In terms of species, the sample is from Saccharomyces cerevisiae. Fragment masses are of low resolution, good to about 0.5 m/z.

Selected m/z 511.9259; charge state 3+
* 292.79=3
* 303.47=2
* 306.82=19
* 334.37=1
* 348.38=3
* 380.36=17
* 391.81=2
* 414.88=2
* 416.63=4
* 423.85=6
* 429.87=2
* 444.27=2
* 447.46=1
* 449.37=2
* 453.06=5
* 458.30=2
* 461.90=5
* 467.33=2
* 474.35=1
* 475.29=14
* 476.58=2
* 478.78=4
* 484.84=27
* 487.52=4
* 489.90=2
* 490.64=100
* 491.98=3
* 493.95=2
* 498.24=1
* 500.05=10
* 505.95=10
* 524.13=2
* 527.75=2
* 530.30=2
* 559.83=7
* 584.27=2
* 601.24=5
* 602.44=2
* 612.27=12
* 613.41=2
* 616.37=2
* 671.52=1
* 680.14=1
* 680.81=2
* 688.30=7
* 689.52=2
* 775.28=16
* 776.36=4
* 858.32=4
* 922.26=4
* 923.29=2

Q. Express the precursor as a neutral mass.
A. M = (m/z − 1.00728) × 3 = 1532.756 Da.

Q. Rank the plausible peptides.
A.
1. (tmt)-SSAHM(ox)SSNAIQR	99%

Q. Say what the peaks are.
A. b4++ 306.82; b5++ 380.36; b6++ 423.85; y8++ 461.90; b7++ 467.33; b3 475.29; prec-H2O+++ 505.95; y9++ 530.30; b9++ 559.83; y5 601.24; b4 612.27; b4 M+1 613.41; b10++ 616.37; y6 688.30; y7 775.28; y7 M+1 776.36; y8 922.26; y8 M+1 923.29

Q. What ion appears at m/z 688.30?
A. m/z 688.30 is assigned as y6, that is, the last 6 residues (SNAIQR), charge 1+.

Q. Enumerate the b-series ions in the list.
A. b3, b4, b5, b6, b7, b9 and b10.